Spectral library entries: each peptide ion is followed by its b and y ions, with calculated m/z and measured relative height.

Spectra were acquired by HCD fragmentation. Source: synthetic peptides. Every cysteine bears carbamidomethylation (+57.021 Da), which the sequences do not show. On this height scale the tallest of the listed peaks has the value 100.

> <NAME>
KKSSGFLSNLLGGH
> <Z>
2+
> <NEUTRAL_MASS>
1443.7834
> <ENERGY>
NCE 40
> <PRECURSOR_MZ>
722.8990
Product m/z           relative abundance    ion
156.077               100                   y1+
213.098               31                    y2+
257.197               10                    b2+
270.120               50                    y3+
344.229               3                     b3+
383.204               22                    y4+
479.261               2                     y9++
488.283               1                     b5+
496.288               7                     y5+
610.331               4                     y6+
635.351               3                     b6+
697.363               8                     y7+
748.435               3                     b7+
810.447               2                     y8+
835.467               2                     b8+
949.510               5                     b9+
1014.537              2                     y10+
1062.594              4                     b10+
1101.569              2                     y11+
1188.601              2                     y12+
1289.721              2                     b13+

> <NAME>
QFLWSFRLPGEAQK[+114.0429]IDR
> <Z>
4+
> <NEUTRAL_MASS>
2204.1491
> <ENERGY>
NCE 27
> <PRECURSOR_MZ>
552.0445
Product m/z           relative abundance    ion
175.119               13                    y1+
276.134               12                    b2+
290.146               22                    y2+
323.188               13                    y4++
387.217               10                    y5++
389.218               8                     b3+
403.230               57                    y3+
422.735               27                    y6++
466.260               4                     y11+++
483.253               7                     b7++
487.257               3                     y7++
515.283               12                    y12+++
544.294               100                   y13+++
564.294               27                    y9++
601.649               3                     b14+++
606.320               70                    y14+++
620.836               4                     y10++
644.015               16                    y15+++
645.368               51                    y4+
681.354               7                     b11++
693.037               3                     y16+++
698.886               5                     y11++
716.872               6                     b12++
772.421               25                    y12++
773.426               22                    y5+
780.902               13                    b13++
815.937               52                    y13++
844.464               11                    y6+
908.976               20                    y14++
973.506               6                     y7+
1030.528              3                     y8+

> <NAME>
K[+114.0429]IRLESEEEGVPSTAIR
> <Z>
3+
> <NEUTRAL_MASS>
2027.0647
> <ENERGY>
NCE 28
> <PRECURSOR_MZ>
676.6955
Product m/z           relative abundance    ion
175.119               2                     y1+
322.690               28                    y6++
356.229               1                     b2+
359.240               1                     y3+
460.288               3                     y4+
485.769               4                     b7++
512.330               2                     b3+
547.320               7                     y5+
550.291               10                    b8++
614.812               11                    b9++
643.323               33                    b10++
644.373               100                   y6+
692.857               10                    b11++
743.441               4                     y7+
754.457               4                     b5+
800.462               13                    y8+
841.489               2                     b6+
929.505               5                     y9+
970.532               9                     b7+
1058.548              2                     y10+
1099.574              6                     b8+
1228.617              2                     b9+
1285.638              13                    b10+
1384.707              9                     b11+

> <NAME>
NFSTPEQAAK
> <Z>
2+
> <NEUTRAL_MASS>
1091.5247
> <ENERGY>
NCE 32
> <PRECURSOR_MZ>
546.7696
Product m/z           relative abundance    ion
147.113               9                     y1+
218.150               6                     y2+
262.119               32                    b2+
289.187               10                    y3+
322.174               13                    y6++
349.151               5                     b3+
372.698               2                     y7++
417.246               14                    y4+
546.288               10                    y5+
643.341               100                   y6+
744.389               28                    y7+
831.421               82                    y8+
978.489               3                     y9+

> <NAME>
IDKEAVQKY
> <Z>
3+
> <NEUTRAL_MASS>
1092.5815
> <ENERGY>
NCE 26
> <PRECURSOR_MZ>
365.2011
Product m/z           relative abundance    ion
182.081               8                     y1+
229.118               2                     b2+
269.155               1                     y4++
279.150               1                     b5++
310.176               14                    y2+
433.243               14                    y7++
438.235               11                    y3+
486.256               2                     b4+
490.756               100                   y8++
537.303               6                     y4+
557.293               7                     b5+
608.340               10                    y5+
737.383               16                    y6+

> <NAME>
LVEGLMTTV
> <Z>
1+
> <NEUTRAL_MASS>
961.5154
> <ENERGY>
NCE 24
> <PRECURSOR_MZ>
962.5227
Product m/z           relative abundance    ion
399.224               21                    b4+
451.222               21                    y4+
512.308               100                   b5+
621.328               16                    y6+
643.348               100                   b6+
744.396               94                    b7+
750.370               38                    y7+
845.444               59                    b8+

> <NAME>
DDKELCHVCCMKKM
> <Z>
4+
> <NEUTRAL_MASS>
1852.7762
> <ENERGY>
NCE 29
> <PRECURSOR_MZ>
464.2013
Product m/z           relative abundance    ion
150.058               50                    y1+
231.061               30                    b2+
278.153               40                    y2+
365.164               30                    y8+++
406.248               20                    y3+
418.508               20                    y9+++
429.179               40                    y6++
449.690               40                    b7++
456.202               30                    y10+++
478.713               70                    y7++
488.199               30                    b4+
499.224               30                    b8++
541.915               100                   y12+++
547.242               90                    y8++
568.916               50                    b13+++
580.257               40                    y13+++
601.283               30                    b5+
627.258               30                    y9++
683.800               20                    y10++
697.319               10                    y5+
748.321               20                    y11++
788.822               20                    b12++
857.350               20                    y6+

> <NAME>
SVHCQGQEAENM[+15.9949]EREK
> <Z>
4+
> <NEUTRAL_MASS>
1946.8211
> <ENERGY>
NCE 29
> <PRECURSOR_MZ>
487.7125
Product m/z           relative abundance    ion
147.113               6                     y1+
187.108               8                     b2+
276.155               2                     y2+
306.632               5                     b5++
324.167               12                    b3+
335.142               30                    b6++
341.491               2                     y8+++
354.671               3                     y5++
399.172               7                     b7++
411.692               20                    y6++
432.257               6                     y3+
463.693               5                     b8++
476.214               26                    y7++
484.197               10                    b4+
511.732               80                    y8++
542.228               2                     y13+++
576.253               100                   y9++
587.914               17                    y14+++
612.256               17                    b5+
640.283               15                    y10++
668.794               15                    y11++
669.277               28                    b6+
708.334               3                     y5+
797.336               8                     b7+
812.838               3                     y13++
822.377               8                     y6+
926.378               2                     b8+
951.420               4                     y7+
1022.457              3                     y8+
1151.500              2                     y9+

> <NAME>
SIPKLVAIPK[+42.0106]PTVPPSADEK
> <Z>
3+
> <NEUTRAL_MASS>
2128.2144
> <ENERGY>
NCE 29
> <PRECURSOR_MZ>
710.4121
Product m/z           relative abundance    ion
147.113               6                     y1+
201.123               8                     b2+
270.181               1                     b5++
276.155               4                     y2+
298.176               2                     b3+
372.182               6                     y7++
520.767               14                    y10++
539.355               1                     b5+
545.355               1                     b10++
605.819               2                     y11++
638.424               3                     b6+
646.304               6                     y6+
654.346               35                    y12++
709.461               9                     b7+
710.888               7                     y13++
743.357               100                   y7+
822.545               38                    b8+
842.425               11                    y8+
943.473               6                     y9+
965.056               2                     y18++
1040.526              87                    y10+
1089.703              10                    b10+
1186.756              1                     b11+
1307.684              4                     y12+

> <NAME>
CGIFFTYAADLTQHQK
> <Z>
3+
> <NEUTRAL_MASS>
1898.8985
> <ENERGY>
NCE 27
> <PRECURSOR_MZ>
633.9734
Product m/z           relative abundance    ion
147.113               24                    y1+
218.059               59                    b2+
275.171               7                     y2+
331.143               85                    b3+
412.230               7                     y3+
435.227               6                     y7++
470.746               6                     y8++
506.265               24                    y9++
540.289               8                     y4+
587.796               19                    y10++
638.320               33                    y11++
641.337               24                    y5+
711.854               49                    y12++
726.328               7                     b6+
754.421               14                    y6+
785.388               100                   y13++
841.930               26                    y14++
869.448               40                    y7+
870.441               29                    y15++
889.391               6                     b7+
940.485               37                    y8+
1011.522              25                    y9+
1174.585              8                     y10+

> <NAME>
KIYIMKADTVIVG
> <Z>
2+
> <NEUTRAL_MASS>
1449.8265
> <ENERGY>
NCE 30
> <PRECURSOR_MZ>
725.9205
Product m/z           relative abundance    ion
175.108               74                    y2+
242.186               30                    b2+
288.192               24                    y3+
405.250               27                    b3+
482.270               21                    b8++
518.334               48                    b4+
523.799               8                     y10++
532.794               14                    b9++
582.328               88                    b10++
638.870               62                    b11++
649.374               53                    b5+
688.405               17                    b12++
777.469               14                    b6+
848.506               17                    b7+
963.533               21                    b8+
1046.591              9                     y10+
1064.581              15                    b9+
1163.649              100                   b10+
1209.655              17                    y11+
1276.733              48                    b11+

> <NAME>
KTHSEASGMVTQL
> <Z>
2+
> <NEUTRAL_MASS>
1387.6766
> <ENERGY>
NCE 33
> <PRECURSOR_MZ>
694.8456
Product m/z           relative abundance    ion
132.102               10                    y1+
230.150               3                     b2+
260.160               32                    y2+
361.208               25                    y3+
367.209               10                    b3+
371.180               3                     b7++
399.691               16                    b8++
454.241               6                     b4+
465.211               54                    b9++
514.745               26                    b10++
565.269               22                    b11++
583.283               10                    b5+
629.298               7                     b12++
654.321               14                    b6+
741.353               9                     b7+
798.374               32                    b8+
929.415               100                   b9+
1028.483              51                    b10+
1129.531              22                    b11+

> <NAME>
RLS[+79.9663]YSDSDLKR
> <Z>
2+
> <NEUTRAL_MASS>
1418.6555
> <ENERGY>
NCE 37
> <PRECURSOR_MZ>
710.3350
Product m/z           relative abundance    ion
175.119               100                   y1+
270.192               26                    b2+
303.214               10                    y2+
416.298               92                    y3+
618.357               58                    y5+
983.479               22                    y8+
1004.372              10                    b8+

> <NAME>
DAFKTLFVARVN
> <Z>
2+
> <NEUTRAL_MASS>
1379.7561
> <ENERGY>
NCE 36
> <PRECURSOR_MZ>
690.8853
Product m/z           relative abundance    ion
133.061               2                     y1+
187.071               13                    b2+
232.129               2                     y2+
334.140               6                     b3+
388.230               4                     y3+
459.267               12                    y4+
460.272               1                     y8++
462.235               2                     b4+
524.319               5                     y9++
558.336               19                    y5+
563.282               11                    b5+
575.324               4                     b10++
676.366               2                     b6+
705.404               48                    y6+
818.488               53                    y7+
823.435               1                     b7+
919.536               100                   y8+
1047.631              22                    y9+
1194.699              4                     y10+